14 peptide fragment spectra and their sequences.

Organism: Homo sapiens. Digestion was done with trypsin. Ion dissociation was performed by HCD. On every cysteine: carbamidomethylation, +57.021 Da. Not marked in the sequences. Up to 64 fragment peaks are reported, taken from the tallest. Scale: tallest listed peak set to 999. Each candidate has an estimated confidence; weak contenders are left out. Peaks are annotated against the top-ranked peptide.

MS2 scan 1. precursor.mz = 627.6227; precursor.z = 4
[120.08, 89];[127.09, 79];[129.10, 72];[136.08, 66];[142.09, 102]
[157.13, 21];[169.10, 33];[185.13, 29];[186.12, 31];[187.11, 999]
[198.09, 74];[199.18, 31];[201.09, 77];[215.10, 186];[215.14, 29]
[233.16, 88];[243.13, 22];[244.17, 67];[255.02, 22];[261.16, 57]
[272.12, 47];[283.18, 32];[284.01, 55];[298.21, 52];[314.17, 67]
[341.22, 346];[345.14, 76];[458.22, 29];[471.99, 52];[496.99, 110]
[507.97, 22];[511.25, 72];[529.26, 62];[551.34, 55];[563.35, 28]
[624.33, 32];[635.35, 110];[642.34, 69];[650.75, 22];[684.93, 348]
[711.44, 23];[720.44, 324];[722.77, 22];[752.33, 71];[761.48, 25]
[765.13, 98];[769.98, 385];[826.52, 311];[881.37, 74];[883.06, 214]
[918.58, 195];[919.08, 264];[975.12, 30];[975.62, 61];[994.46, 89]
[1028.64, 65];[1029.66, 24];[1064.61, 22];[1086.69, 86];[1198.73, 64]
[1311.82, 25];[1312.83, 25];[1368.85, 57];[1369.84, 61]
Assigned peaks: y1-H2O at 129.10, int(LA-CO) at 157.13, int(AP) at 169.10, int(LA) at 185.13, int(GK) at 186.12, a2 at 187.11, int(AE) at 201.09, b2 at 215.10, int(EL-CO) at 215.14, int(EL) at 243.13, y2 at 244.17, b3 at 272.12, int(PGK) at 283.18, int(LAL) at 298.21, int(AEL) at 314.17, y3 at 341.22, int(GSAE) at 345.14, y13++ at 684.93, y14++ at 720.44, y23+++ at 765.13, y15++ at 769.98, y16++ at 826.52, y17++ at 883.06, y18++ at 918.58, y18++ iso1 at 919.08, y19++ at 975.12, y19++ iso1 at 975.62, y10 at 1086.69, y13 at 1368.85, y13 iso1 at 1369.84
Interpretation: DVGSAELALLVAPGKPRPGKPLPPK (very strong, 99%)
Measured neutral mass: 2506.462 Da

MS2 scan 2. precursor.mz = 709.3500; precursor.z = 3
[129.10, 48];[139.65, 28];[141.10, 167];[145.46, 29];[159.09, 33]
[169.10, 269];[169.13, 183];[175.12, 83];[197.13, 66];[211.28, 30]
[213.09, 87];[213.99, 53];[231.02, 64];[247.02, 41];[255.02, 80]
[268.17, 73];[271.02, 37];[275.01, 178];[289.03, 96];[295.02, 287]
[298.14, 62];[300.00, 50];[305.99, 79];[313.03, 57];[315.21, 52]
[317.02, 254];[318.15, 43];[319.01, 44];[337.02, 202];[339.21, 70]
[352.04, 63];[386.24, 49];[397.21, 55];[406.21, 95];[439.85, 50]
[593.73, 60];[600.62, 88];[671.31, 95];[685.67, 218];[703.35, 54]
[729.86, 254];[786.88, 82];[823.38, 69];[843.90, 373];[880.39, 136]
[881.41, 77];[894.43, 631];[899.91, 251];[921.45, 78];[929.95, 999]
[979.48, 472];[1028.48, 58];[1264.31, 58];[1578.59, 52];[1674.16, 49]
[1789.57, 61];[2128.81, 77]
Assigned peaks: a2 at 141.10, immonium W at 159.09, b2 at 169.10, int(PV-CO) at 169.13, y1 at 175.12, int(PV) at 197.13, b3 at 268.17, b4 at 339.21, y18+++ at 685.67, precursor-H2O+++ at 703.35, y12++ at 729.86, y13++ at 786.88, y14++ at 843.90, y15++ at 894.43, y16++ at 929.95, y17++ at 979.48
Interpretation: APVATNNPAWAVQ[+0.9840]EETRDR (strong, 90%)
Measured neutral mass: 2125.028 Da

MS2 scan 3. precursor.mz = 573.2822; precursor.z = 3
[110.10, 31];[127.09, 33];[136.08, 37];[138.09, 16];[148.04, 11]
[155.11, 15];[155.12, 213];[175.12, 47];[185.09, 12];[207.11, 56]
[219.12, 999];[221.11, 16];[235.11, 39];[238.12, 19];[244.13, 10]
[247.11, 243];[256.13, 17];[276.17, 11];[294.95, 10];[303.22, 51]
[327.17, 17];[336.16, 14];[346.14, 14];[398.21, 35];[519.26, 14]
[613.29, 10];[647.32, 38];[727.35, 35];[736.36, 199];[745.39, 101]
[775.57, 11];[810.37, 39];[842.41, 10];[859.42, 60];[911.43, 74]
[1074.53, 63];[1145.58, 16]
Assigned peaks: y1 at 175.12, int(PS) at 185.09, a2 at 219.12, int(PSA-H2O) at 238.12, b2 at 247.11, int(PSA) at 256.13, y2 at 303.22, int(PSAA) at 327.17, int(PSAAA) at 398.21, y14-H2O++ at 727.35, y14++ at 736.36, y6 at 745.39, y7-NH3 at 842.41, y7 at 859.42, y9 at 1074.53, y10 at 1145.58
Interpretation: M[+15.9949]VPSAAASQNPESEKR (strong, 90%)
Measured neutral mass: 1716.825 Da

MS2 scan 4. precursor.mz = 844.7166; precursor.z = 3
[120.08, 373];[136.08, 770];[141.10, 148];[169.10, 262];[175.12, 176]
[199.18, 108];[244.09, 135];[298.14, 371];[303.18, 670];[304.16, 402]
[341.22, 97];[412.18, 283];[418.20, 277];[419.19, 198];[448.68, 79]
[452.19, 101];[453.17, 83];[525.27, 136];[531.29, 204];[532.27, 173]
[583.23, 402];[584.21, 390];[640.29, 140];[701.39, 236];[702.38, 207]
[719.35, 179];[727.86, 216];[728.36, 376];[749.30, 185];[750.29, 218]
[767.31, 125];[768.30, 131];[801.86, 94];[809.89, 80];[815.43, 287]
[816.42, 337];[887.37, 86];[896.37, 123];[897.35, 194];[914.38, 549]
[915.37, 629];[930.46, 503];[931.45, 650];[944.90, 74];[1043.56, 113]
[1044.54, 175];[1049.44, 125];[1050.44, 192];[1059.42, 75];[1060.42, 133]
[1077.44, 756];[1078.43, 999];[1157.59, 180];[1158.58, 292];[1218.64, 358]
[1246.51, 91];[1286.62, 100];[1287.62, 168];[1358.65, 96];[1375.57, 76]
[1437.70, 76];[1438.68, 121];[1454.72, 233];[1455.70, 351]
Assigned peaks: immonium F at 120.08, immonium Y at 136.08, int(PA-CO) at 141.10, int(PA) at 169.10, y1 at 175.12, int(EN) at 244.09, int(PAE) at 298.14, y2 at 303.18, int(PAEN) at 412.18, y3 at 418.20, b8-H2O++ at 448.68, b4 at 452.19, int(PAENL) at 525.27, y4 at 531.29, b5 at 583.23, int(PAENLD) at 640.29, y6 at 701.39, y13-H2O++ at 719.35, y13++ at 728.36, b7-H2O at 749.30, b7-NH3 at 750.29, b7 at 767.31, y14++ at 809.89, y7 at 816.42, b8-H2O at 896.37, b8-NH3 at 897.35, b8 at 914.38, y8 at 931.45, b17++ at 944.90, y9 at 1044.54, a9 at 1049.44, b9-H2O at 1059.42, b9-NH3 at 1060.42, b9 at 1077.44, y10 at 1158.58, y11 at 1287.62, y12 at 1358.65, y13-H2O at 1437.70, y13-NH3 at 1438.68, y13 at 1455.70
Interpretation: HGEQMPSFYPAENLDN[+0.9840]GLIDQR (strong, 85%) / HGEQMPSFYPAEN[+0.9840]LDNGLIDQR (very weak, 10%)
Too few site-determining ions to place the modification firmly.
Measured neutral mass: 2531.128 Da

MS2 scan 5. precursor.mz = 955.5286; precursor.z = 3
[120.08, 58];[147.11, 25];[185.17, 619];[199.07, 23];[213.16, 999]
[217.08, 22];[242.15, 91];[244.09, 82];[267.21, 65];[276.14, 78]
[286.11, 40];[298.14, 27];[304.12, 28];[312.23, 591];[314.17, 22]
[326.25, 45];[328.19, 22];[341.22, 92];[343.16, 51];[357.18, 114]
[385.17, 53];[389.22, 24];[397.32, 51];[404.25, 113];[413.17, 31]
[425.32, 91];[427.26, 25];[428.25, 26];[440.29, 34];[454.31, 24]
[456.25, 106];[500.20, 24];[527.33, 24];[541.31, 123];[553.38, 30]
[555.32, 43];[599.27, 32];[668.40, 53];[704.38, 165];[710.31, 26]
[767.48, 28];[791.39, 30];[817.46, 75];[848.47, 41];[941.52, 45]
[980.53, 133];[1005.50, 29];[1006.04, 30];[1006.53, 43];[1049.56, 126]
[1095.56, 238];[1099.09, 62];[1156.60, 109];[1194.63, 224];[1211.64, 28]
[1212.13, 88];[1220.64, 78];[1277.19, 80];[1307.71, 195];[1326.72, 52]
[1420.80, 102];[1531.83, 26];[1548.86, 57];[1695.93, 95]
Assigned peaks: immonium F at 120.08, y1 at 147.11, a2 at 185.17, int(SE-H2O) at 199.07, b2 at 213.16, int(SE) at 217.08, int(LQ) at 242.15, int(QD) at 244.09, int(FQ) at 276.14, int(SES-H2O) at 286.11, int(SES) at 304.12, b3 at 312.23, int(IVL) at 326.25, int(LVD) at 328.19, int(VLQ) at 341.22, int(QDV) at 343.16, int(LQD) at 357.18, int(FQL) at 389.22, a4 at 397.32, y4 at 404.25, b4 at 425.32, int(IVLQ) at 454.31, int(VLQD) at 456.25, y5 at 541.31, b5 at 553.38, b6 at 668.40, y6 at 704.38, b7 at 767.48, y7 at 817.46, y14++ at 848.47, y16++ at 941.52, y8 at 980.53, y17++ at 1006.04, y18++ at 1049.56, y9 at 1095.56, y19++ at 1099.09, y20++ at 1156.60, y10 at 1194.63, y21-NH3++ at 1212.13, y21++ at 1220.64, y22++ at 1277.19, y11 at 1307.71, y23++ at 1326.72, y12 at 1420.80, y13-NH3 at 1531.83, y13 at 1548.86, y14 at 1695.93
Interpretation: VIVLQDVSESVFQLLVDYIYHGTVK (very strong, 99%)
Measured neutral mass: 2863.564 Da

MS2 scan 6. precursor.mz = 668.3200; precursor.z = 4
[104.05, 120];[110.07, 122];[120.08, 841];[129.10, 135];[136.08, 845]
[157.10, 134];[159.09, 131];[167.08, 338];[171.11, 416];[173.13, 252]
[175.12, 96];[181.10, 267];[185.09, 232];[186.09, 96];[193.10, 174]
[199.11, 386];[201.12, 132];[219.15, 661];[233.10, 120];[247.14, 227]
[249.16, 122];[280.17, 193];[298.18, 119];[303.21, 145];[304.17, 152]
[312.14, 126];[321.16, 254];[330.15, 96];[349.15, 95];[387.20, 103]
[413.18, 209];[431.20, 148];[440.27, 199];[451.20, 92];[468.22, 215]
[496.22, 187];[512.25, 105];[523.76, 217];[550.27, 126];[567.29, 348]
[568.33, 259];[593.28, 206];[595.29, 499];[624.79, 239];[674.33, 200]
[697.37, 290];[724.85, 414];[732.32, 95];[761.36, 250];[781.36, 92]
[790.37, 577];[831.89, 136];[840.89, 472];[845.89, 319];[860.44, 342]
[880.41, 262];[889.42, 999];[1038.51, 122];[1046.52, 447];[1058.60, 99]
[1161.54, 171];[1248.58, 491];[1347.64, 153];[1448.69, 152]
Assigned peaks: immonium M at 104.05, immonium H at 110.07, immonium F at 120.08, y1-H2O at 129.10, immonium Y at 136.08, int(PS-CO) at 157.10, immonium W at 159.09, int(PS-H2O) at 167.08, int(PT-CO) at 171.11, int(SL-CO) at 173.13, int(PT-H2O) at 181.10, int(PS) at 185.09, int(GAG) at 186.09, int(PT) at 199.11, int(SL) at 201.12, a2 at 219.15, int(TM) at 233.10, b2 at 247.14, int(PSL-H2O) at 280.17, int(PSL) at 298.18, y2 at 303.21, b3 at 304.17, int(PTM-H2O) at 312.14, int(PTM) at 330.15, int(GAGY) at 349.15, int(PTMT) at 431.20, y3 at 440.27, y7++ at 523.76, a6 at 567.29, y4 at 568.33, y14+++ at 593.28, b6 at 595.29, y9++ at 624.79, y10++ at 674.33, y5 at 697.37, y11++ at 724.85, b8-H2O at 761.36, y12-H2O++ at 781.36, y12++ at 790.37, y13-H2O++ at 831.89, y13++ at 840.89, y6 at 860.44, y14-H2O++ at 880.41, y14++ at 889.42, y7 at 1046.52, y8 at 1161.54, y9 at 1248.58, y10 at 1347.64, y11 at 1448.69
Interpretation: VFGAGYPSLPTMTVSDWYEQHRK via the M+1 peak (strong, 90%)
Measured neutral mass: 2669.251 Da (M+1 peak)

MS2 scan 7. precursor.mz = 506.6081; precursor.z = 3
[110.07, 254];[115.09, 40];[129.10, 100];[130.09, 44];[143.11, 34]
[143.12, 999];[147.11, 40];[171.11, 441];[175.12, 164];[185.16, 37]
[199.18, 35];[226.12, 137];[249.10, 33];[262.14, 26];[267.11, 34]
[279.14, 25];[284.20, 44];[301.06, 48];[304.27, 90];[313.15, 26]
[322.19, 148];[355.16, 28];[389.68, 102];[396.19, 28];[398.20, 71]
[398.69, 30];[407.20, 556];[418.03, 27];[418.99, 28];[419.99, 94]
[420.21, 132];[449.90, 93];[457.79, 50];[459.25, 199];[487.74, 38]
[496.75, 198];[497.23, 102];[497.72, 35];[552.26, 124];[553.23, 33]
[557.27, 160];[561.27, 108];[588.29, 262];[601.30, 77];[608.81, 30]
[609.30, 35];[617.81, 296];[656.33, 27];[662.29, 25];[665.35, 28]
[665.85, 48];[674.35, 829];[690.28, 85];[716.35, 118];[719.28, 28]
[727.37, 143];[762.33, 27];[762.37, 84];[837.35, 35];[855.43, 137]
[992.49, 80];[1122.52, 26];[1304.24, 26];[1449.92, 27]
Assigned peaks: immonium H at 110.07, y1-H2O at 129.10, y1-NH3 at 130.09, a2 at 143.12, y1 at 147.11, b2 at 171.11, int(EH-H2O) at 249.10, y2 at 262.14, int(EH) at 267.11, y5++ at 279.14, b3 at 284.20, y4 at 420.21, y12+++ at 449.90, y9-H2O++ at 487.74, y9++ at 496.75, y10-H2O++ at 552.26, y5 at 557.27, y10++ at 561.27, y11-H2O++ at 608.81, y11-NH3++ at 609.30, y11++ at 617.81, y6 at 656.33, y12-H2O++ at 665.35, y12-NH3++ at 665.85, y12++ at 674.35, y7 at 727.37, y8 at 855.43, y9 at 992.49
Interpretation: AVLLEHQAVHTGDK (very strong, 99%)
Measured neutral mass: 1516.802 Da

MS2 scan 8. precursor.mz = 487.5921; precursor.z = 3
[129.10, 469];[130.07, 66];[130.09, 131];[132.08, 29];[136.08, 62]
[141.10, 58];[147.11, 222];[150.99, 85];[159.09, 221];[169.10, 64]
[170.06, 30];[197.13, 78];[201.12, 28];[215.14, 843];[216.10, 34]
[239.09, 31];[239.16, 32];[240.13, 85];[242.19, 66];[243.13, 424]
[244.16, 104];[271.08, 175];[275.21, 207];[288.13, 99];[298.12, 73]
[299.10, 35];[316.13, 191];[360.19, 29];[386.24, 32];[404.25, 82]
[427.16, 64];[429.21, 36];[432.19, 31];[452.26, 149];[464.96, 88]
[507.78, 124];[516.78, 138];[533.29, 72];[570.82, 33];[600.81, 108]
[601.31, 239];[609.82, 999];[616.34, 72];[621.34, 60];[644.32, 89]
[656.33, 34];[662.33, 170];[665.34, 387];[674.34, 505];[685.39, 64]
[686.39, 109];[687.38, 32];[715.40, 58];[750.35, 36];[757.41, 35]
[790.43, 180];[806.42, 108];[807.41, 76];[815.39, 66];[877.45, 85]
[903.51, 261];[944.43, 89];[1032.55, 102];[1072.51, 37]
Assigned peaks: y1-H2O at 129.10, y1-NH3 at 130.09, y1 at 147.11, immonium W at 159.09, a2 at 215.14, int(LK) at 242.19, b2 at 243.13, y2 at 275.21, int(EW-CO) at 288.13, int(EW-H2O) at 298.12, int(EW) at 316.13, y3-H2O at 386.24, y3 at 404.25, b3 at 429.21, y7++ at 452.26, y8-H2O++ at 507.78, y8++ at 516.78, y4 at 533.29, y9-H2O++ at 600.81, y9-NH3++ at 601.31, y9++ at 609.82, y5-H2O at 644.32, y5 at 662.33, y10-H2O++ at 665.34, y10++ at 674.34, y6 at 790.43, y7 at 903.51, y8 at 1032.55
Interpretation: LEWELKEEEKK (very strong, 99%)
Measured neutral mass: 1459.754 Da

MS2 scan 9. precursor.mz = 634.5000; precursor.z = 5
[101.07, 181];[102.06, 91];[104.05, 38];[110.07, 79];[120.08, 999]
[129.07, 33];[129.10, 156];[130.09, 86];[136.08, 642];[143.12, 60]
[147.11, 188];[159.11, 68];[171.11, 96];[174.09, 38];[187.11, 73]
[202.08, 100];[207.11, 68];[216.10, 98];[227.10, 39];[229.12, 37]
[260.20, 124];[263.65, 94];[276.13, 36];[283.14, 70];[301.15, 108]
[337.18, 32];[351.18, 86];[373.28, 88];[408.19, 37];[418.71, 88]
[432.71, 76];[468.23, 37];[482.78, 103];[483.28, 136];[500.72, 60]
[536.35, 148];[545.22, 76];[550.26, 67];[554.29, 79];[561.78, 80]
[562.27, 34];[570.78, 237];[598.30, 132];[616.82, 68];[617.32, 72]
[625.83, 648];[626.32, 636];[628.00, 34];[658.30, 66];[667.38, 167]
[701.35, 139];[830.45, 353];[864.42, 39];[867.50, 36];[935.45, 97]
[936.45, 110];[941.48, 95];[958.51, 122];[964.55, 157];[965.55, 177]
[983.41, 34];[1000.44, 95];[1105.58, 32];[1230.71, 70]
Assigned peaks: immonium Q at 101.07, immonium E at 102.06, immonium M at 104.05, immonium F at 120.08, y1-H2O at 129.10, y1-NH3 at 130.09, immonium Y at 136.08, int(AV-CO) at 143.12, y1 at 147.11, int(SV-CO) at 159.11, int(AV) at 171.11, a2 at 174.09, int(SV) at 187.11, b2 at 202.08, int(VE) at 229.12, y2 at 260.20, int(FQ) at 276.13, b3-H2O at 283.14, b3 at 301.15, y3 at 373.28, int(MYL) at 408.19, y4 at 536.35, b5 at 545.22, b6 at 658.30, y5 at 667.38, y6 at 830.45, y16++ at 935.45, y7-NH3 at 941.48, y7 at 958.51, b9-NH3 at 983.41, b9 at 1000.44, y8 at 1105.58
Interpretation: NSVDELNNNVEAVSQ[+0.9840]TSSSSFQYMYLLK (strong, 90%) / NSVDELNNNVEAVSQTSSSSFQYMYLLK via the M+1 peak (very weak, 5%)
A deamidated peptide is hard to tell from a heavier isotope of the unmodified one.
Measured neutral mass: 3167.464 Da

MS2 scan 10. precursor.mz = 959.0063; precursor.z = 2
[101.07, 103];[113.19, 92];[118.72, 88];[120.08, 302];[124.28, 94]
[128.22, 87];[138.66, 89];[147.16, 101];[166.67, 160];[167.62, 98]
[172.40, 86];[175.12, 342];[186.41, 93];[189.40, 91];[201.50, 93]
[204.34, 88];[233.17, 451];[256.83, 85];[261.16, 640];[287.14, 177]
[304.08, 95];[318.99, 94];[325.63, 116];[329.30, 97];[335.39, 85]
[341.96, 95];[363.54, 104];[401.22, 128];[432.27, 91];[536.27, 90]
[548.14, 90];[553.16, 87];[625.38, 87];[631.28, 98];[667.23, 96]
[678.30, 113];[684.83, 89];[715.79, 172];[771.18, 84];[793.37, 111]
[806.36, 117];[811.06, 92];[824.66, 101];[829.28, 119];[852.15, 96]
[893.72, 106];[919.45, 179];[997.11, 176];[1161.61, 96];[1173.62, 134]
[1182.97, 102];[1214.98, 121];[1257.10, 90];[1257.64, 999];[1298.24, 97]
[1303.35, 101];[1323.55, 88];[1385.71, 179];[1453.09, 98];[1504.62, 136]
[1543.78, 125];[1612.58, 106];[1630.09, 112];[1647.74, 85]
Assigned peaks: immonium Q at 101.07, immonium F at 120.08, y1 at 175.12, a2 at 233.17, b2 at 261.16, int(SAQ) at 287.14, y5 at 678.30, y6 at 806.36, y7 at 919.45, y10 at 1257.64, y11 at 1385.71, y13 at 1543.78
Interpretation: FLLSAQPLQLQAWMDR (very strong, 99%)
Measured neutral mass: 1915.998 Da

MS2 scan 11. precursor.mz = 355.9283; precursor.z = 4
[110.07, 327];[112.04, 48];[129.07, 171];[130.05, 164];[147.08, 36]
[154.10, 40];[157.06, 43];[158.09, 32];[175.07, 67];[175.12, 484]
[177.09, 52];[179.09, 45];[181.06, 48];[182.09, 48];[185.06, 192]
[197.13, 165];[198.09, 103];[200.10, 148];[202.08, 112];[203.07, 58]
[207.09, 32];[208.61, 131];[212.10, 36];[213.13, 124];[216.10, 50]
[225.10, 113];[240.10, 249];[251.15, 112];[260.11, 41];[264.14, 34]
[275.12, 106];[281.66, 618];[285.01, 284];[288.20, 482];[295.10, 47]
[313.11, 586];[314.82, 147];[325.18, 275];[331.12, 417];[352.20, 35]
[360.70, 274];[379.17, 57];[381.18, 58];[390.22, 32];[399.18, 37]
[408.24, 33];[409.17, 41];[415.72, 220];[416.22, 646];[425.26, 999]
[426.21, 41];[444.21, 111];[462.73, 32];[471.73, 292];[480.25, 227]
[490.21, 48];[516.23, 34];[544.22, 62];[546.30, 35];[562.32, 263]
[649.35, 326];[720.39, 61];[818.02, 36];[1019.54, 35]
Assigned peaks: immonium H at 110.07, y1-NH3 at 158.09, a2 at 175.07, y1 at 175.12, b2-H2O at 185.06, int(SQ-H2O) at 198.09, b2 at 203.07, int(SH-H2O) at 207.09, y3++ at 213.13, int(SQ) at 216.10, int(SH) at 225.10, int(HL) at 251.15, int(HH) at 275.12, y4++ at 281.66, y2 at 288.20, b3-H2O at 313.11, y5++ at 325.18, b3 at 331.12, y6++ at 360.70, y3-NH3 at 408.24, y7-H2O++ at 415.72, y7-NH3++ at 416.22, y3 at 425.26, b4 at 444.21, y8-H2O++ at 480.25, b9-NH3++ at 490.21, y4 at 562.32, y5 at 649.35, y6 at 720.39
Interpretation: N[+0.9840]SQIEQASHHLR (strong, 85%) / NSQ[+0.9840]IEQASHHLR (very weak, 10%)
Too few site-determining ions to place the modification firmly.
Measured neutral mass: 1419.684 Da

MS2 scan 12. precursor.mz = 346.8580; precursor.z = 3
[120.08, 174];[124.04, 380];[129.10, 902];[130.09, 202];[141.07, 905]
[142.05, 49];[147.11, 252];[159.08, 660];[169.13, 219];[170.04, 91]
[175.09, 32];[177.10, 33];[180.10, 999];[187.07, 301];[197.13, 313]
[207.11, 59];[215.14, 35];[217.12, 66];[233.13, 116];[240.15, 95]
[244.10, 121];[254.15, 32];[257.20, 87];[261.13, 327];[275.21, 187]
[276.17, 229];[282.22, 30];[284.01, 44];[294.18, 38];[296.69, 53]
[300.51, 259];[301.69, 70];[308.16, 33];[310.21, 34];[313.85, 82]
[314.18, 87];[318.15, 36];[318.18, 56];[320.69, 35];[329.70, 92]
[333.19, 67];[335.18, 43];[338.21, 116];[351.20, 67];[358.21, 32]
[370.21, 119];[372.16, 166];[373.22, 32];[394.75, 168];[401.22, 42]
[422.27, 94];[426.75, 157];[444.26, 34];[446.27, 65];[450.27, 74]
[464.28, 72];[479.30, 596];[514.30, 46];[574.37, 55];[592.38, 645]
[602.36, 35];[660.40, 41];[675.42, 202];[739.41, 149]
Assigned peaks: immonium F at 120.08, y1-H2O at 129.10, y1-NH3 at 130.09, y1 at 147.11, a2 at 159.08, b2 at 187.07, y4++ at 240.15, y2-H2O at 257.20, y2 at 275.21, y5++ at 296.69, int(M[+15.9949]IG) at 318.15, int(IGF) at 318.18, int(GFK) at 333.19, y6-CH4SO++ at 338.21, y6++ at 370.21, y7-CH4SO++ at 394.75, y3 at 422.27, y7++ at 426.75, int(IGFK) at 446.27, y4 at 479.30, y5 at 592.38, y6-CH4SO at 675.42, y6 at 739.41
Interpretation: GELM[+15.9949]IGFKK (very strong, 99%)
Measured neutral mass: 1037.552 Da

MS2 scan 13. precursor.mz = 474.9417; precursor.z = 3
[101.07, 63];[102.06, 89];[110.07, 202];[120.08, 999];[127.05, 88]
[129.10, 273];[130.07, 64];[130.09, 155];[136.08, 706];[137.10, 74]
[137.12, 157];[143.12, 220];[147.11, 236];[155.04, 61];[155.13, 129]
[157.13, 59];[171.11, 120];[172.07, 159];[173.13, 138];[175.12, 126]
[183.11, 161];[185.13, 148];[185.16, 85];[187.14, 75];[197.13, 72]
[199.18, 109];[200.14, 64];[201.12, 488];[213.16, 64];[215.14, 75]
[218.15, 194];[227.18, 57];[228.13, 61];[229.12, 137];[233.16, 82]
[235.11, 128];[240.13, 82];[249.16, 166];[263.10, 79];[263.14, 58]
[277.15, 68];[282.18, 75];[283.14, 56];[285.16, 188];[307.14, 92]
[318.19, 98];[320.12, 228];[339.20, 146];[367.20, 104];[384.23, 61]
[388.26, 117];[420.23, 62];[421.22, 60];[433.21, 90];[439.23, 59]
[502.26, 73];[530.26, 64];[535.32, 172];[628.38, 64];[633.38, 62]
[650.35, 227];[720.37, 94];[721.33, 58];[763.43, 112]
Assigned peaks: immonium F at 120.08, y1-H2O at 129.10, y1-NH3 at 130.09, immonium Y at 136.08, int(GL-CO) at 143.12, y1 at 147.11, b2-NH3 at 155.04, int(LA-CO) at 157.13, int(GL) at 171.11, b2 at 172.07, int(LA) at 185.13, int(LV-CO) at 185.16, int(II-CO) at 199.18, y2-H2O at 200.14, y2-NH3 at 201.12, int(LV) at 213.16, y2 at 218.15, int(II) at 227.18, int(NL) at 228.13, int(ID) at 229.12, int(DF-CO) at 235.11, int(YI-CO) at 249.16, int(DF) at 263.10, int(VY) at 263.14, int(YI) at 277.15, b3 at 285.16, int(DFG) at 320.12, b4-NH3 at 367.20, b4 at 384.23, y4 at 388.26, int(IDFG) at 433.21, b5-NH3 at 530.26, y5 at 535.32, y6 at 650.35, y7 at 763.43
Interpretation: GNLVYIIDFGLAK (very strong, 99%)
Measured neutral mass: 1421.803 Da

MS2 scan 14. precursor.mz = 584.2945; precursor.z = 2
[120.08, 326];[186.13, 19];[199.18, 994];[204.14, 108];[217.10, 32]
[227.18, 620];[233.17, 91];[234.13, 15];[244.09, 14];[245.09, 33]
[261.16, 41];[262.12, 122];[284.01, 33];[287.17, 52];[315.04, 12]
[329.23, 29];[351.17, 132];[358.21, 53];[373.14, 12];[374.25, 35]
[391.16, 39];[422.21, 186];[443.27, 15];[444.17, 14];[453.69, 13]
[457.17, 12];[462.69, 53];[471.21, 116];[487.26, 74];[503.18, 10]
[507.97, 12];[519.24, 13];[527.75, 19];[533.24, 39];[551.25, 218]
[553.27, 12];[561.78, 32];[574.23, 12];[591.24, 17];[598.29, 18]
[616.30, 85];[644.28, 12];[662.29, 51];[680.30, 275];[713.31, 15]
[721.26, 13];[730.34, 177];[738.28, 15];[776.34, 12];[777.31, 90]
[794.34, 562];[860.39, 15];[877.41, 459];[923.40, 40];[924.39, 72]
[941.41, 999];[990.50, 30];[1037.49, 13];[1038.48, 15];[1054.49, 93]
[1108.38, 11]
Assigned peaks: immonium F at 120.08, y2-H2O at 186.13, a2 at 199.18, y2 at 204.14, b2 at 227.18, int(LF-CO) at 233.17, int(FN-CO) at 234.13, int(NE) at 244.09, int(LF) at 261.16, int(FN) at 262.12, y3-CH4SO at 287.17, y3 at 351.17, y4-CH4SO at 358.21, int(NEE) at 373.14, b3 at 374.25, int(FNE) at 391.16, y4 at 422.21, int(NEEA) at 444.17, y8-NH3++ at 462.69, y8++ at 471.21, y5-CH4SO at 487.26, y9-NH3++ at 519.24, y9++ at 527.75, y5-H2O at 533.24, y5 at 551.25, y6-CH4SO at 616.30, y6-H2O at 662.29, y6 at 680.30, y7-CH4SO at 730.34, y7-NH3 at 777.31, y7 at 794.34, y8-CH4SO at 877.41, y8-H2O at 923.40, y8 at 941.41, y9-CH4SO at 990.50, y9 at 1054.49
Interpretation: LLFNEEAM[+15.9949]GK (very strong, 99%)
Measured neutral mass: 1166.574 Da